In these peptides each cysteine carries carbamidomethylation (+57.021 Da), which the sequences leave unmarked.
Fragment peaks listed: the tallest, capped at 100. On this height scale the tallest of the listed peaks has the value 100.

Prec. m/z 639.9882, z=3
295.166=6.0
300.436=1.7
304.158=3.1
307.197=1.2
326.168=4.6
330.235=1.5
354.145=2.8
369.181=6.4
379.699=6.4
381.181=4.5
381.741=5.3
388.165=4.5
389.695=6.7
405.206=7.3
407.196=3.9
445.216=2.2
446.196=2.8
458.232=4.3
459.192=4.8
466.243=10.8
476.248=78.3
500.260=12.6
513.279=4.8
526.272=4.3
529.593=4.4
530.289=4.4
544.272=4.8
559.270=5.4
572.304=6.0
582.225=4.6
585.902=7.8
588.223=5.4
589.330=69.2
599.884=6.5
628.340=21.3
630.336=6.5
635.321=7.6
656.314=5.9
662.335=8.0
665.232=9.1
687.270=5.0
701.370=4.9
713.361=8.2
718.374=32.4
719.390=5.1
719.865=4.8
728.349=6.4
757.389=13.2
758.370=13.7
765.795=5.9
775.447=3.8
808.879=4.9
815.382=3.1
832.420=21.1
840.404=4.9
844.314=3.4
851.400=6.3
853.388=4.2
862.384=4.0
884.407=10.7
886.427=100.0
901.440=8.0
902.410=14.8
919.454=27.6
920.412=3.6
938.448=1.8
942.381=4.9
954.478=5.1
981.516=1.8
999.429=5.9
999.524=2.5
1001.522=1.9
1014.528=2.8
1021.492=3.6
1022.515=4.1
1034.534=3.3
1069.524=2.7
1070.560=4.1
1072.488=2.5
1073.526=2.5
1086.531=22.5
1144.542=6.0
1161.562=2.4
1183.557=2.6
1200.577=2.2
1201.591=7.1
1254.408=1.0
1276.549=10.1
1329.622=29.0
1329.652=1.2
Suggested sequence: KATQQAEQ(+0.98)LSNELATER
Match confidence: 90%
Modifications: deamidation on Q8
Error: -0.6 ppm
Bond coverage: 10 of 16
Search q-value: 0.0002
Neutral mass: 1916.943 Da
Order taken from the database: K1-A6, E16-R17
Matched peaks: {"886.427": "b8", "476.248": "y4", "589.330": "y5", "718.374": "y6", "1329.622": "b12", "919.454": "y8", "1086.531": "b10", "628.340": "b6", "832.420": "y7", "902.410": "y8-NH3", "757.389": "b7", "500.260": "b9(2+)", "901.440": "y8-H2O", "405.206": "y3", "851.400": "y15-NH3(2+)", "1144.542": "y10-NH3", "572.304": "y5-NH3", "295.166": "y5(2+)", "656.314": "b12-H2O(2+)", "458.232": "y4-H2O", "304.158": "y2", "815.382": "y7-NH3", "1014.528": "y9-H2O", "1069.524": "b10-NH3", "1183.557": "b11-NH3", "999.524": "b9", "1161.562": "y10", "1200.577": "b11", "981.516": "b9-H2O"}

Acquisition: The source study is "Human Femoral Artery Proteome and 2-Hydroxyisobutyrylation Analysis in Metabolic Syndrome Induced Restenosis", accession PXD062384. Sample source (organism): Homo sapiens. The study examines how metabolic syndrome relates to restenosis after stenting in peripheral arterial disease, profiling the proteome and lysine 2-hydroxyisobutyrylation (Khib) in human femoral artery tissue. Whole-proteome and Khib-modified peptide analyses were performed on restenotic vessels from patients with and without metabolic syndrome. The peptides result from digestion with trypsin. Instrument of acquisition: timsTOF Pro. Fragment peaks have been charge-reduced to 1+ wherever their charge could be determined.